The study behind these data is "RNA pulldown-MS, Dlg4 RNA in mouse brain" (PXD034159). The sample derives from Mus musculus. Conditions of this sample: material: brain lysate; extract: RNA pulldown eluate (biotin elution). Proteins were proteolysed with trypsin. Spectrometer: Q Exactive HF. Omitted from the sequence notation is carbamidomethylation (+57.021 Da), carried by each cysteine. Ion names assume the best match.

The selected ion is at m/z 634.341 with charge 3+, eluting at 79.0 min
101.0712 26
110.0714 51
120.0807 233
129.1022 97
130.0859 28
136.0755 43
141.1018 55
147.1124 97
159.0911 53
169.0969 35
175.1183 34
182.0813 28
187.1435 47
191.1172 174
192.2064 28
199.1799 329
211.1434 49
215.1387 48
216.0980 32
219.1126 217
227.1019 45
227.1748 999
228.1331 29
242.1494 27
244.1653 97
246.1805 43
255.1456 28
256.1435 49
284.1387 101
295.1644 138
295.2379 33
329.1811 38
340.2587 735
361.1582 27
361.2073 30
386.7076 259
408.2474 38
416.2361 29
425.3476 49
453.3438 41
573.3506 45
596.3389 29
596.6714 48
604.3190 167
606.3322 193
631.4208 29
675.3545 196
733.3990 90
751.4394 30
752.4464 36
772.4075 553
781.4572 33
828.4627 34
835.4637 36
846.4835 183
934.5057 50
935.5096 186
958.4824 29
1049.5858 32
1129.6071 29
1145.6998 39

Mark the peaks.
y1	175.12
y5	604.32
y6	675.35
y7	772.41
y7(2+)	386.71
y8	958.48
b2	228.13
b7	733.40
b8	846.48
b10	1129.61
y2-NH3	255.15
b8-H2O	828.46
imm(Q)	101.07
imm(H)	110.07
imm(F)	120.08
imm(W)	159.09

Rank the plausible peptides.
- LNPHTGLLPWPAGFQPR: 99%

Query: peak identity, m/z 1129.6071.
You are looking at b10 at m/z 1129.6071, which corresponds to the first 10 residues (LNPHTGLLPW), charge 1+.